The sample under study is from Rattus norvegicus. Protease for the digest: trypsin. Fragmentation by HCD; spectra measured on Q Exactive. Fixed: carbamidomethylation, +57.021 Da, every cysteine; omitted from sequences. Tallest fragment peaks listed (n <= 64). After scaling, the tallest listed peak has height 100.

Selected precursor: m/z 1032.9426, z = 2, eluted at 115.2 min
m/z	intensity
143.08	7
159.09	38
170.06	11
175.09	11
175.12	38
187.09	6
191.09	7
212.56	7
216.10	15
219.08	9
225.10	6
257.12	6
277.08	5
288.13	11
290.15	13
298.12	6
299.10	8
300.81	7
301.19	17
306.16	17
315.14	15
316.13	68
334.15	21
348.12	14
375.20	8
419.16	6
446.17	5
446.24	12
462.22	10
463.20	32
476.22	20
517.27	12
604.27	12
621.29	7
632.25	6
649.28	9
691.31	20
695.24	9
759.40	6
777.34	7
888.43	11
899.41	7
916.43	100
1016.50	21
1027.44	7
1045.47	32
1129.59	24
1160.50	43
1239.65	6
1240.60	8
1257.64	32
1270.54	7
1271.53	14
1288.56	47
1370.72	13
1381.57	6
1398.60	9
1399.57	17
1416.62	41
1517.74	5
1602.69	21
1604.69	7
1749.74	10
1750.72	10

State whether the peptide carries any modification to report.
No modifications to list.

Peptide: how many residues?
Its length is 15 residues.

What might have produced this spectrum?
WEFWQQDEPQSQWDR (prob. 99%)

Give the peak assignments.
immonium W 159.09, y1 175.12, internal QQ 257.12, a2 288.13, y2 290.15, b2-H2O 298.12, internal FW-CO 306.16, internal WQ 315.14, b2 316.13, internal FW 334.15, internal FWQ 462.22, b3 463.20, y3 476.22, b4 649.28, y5 691.31, b5 777.34, y7-NH3 899.41, y7 916.43, y8 1045.47, y9 1160.50, y10-H2O 1270.54, y10-NH3 1271.53, y10 1288.56, y11-H2O 1398.60, y11-NH3 1399.57, y11 1416.62, y12 1602.69